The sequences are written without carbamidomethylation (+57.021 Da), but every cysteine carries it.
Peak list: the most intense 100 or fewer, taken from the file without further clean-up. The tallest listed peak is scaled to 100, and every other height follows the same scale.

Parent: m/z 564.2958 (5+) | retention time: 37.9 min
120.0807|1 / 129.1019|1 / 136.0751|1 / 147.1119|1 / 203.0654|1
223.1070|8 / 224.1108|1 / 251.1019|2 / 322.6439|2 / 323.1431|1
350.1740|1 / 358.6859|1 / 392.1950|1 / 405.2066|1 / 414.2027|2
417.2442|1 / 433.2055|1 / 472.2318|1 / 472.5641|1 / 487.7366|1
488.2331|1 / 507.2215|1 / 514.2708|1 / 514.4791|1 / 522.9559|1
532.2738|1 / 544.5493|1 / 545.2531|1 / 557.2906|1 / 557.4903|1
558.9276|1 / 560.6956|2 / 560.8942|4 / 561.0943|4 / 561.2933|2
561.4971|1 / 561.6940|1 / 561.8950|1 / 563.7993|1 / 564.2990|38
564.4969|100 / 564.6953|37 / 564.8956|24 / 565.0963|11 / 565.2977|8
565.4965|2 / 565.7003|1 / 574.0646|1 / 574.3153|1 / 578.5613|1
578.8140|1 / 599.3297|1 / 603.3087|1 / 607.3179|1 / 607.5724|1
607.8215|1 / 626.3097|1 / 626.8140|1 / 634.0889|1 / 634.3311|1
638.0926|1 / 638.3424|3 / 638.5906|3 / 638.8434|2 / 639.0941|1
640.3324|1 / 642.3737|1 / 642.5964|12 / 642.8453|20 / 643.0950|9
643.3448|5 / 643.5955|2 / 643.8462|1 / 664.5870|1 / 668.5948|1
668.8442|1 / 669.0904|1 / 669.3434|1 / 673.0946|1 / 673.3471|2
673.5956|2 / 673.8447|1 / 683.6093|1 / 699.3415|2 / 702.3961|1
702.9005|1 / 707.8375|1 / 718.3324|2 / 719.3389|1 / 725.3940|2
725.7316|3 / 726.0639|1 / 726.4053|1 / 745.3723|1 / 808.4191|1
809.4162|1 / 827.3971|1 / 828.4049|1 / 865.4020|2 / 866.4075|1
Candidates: {"SYPQLRRVFQKYTKYSKHDMNK": "90%"}
Calculated monoisotopic mass: 2816.4544 Da
Backbone bonds with an ion: 10 of 21
From protein: Annexin A1 (ANXA1, P04083)
Organism: Homo sapiens
Order not fixed by the main ion series: S1-Y2, P3-F9, T13-K14, Y15-K17, M20-N21
Peak assignments:
immonium F	120.0807
y1-H2O	129.1019
immonium Y	136.0751
y1	147.1119
a2	223.1070
a2 iso1	224.1108
b2	251.1019
y5++	322.6439
y5++ iso1	323.1431
y3	392.1950
y11+++	472.2318
y11+++ iso1	472.5641
y4	507.2215
b12+++	522.9559
precursor-H2O^5	560.6956
precursor-NH3^5	560.8942
precursor-NH3^5 iso1	561.0943
precursor-NH3^5 iso2	561.2933
precursor-NH3^5 iso3	561.4971
precursor^5	564.2990
precursor^5 iso1	564.4969
precursor^5 iso2	564.6953
precursor^5 iso3	564.8956
b9++	574.3153
b14+++	599.3297
y10++	626.3097
y10++ iso1	626.8140
b10++	638.3424
b10++ iso1	638.8434
b11++	702.3961
b11++ iso1	702.9005
y11++	707.8375
b17+++	725.3940
b17+++ iso1	725.7316
b17+++ iso2	726.0639
y13-NH3++	827.3971

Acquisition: Organism of origin: Homo sapiens. Protease: trypsin. Fragment ions were generated by HCD.